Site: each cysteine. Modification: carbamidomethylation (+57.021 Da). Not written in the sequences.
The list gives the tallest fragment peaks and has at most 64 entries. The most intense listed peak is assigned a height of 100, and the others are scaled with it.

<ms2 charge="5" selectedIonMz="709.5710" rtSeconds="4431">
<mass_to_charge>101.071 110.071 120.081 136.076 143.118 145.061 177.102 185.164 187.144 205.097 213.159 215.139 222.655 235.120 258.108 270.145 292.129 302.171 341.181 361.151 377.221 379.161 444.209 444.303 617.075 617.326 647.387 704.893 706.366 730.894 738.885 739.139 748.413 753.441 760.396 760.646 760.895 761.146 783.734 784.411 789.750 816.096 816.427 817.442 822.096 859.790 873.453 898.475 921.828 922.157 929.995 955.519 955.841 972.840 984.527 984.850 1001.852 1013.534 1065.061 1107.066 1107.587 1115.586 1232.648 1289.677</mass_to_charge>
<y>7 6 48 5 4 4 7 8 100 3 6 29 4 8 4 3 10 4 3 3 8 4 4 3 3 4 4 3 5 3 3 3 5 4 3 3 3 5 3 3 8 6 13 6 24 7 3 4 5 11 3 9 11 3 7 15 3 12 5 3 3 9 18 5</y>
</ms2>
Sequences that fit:
* TLSGFSSTSVLPHTGYIYHSDIVQSLPPDLRR 0.99
Explained intensity: 76%
Bonds covered: 17 of 31
Taxon: Homo sapiens
Observed mass: 3542.819 Da
Stretches of unproven order: T1-L2, G4-F5, S9-V10, G15-I17, Y18-H19, I22-L26, P27-D29, L30-R32
Explained peaks:
444.30 → y3
222.66 → y3++
753.44 → y6
377.22 → y6++
647.39 → y11++
704.89 → y12++
748.41 → y13++
898.48 → y15++
1065.06 → y18++
1115.59 → y19++
789.75 → y20+++
1232.65 → y21++
822.10 → y21+++
859.79 → y22+++
921.83 → y24+++
955.52 → y25+++
984.53 → y26+++
1013.53 → y27+++
215.14 → b2
302.17 → b3
1107.07 → y19-NH3++
341.18 → b4-H2O
187.14 → a2
145.06 → internal SG
177.10 → internal GF-CO
185.16 → internal VL-CO
205.10 → internal GF
213.16 → internal VL
235.12 → internal PH
292.13 → internal SGF
379.16 → internal SGFS
101.07 → Q immonium
110.07 → H immonium
120.08 → F immonium
136.08 → Y immonium
922.16 → y24+++ M+1

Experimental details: Sample from Homo sapiens. Experimental condition: extract: whole proteome; method: triplex SILAC (light/medium/heavy), basic reversed-phase fractionation, Q Exactive; silac mix: light DMSO, medium lenalidomide 1 uM, heavy lenalidomide 10 uM; fraction: 01. The protease here was trypsin. The method of fragmentation was HCD.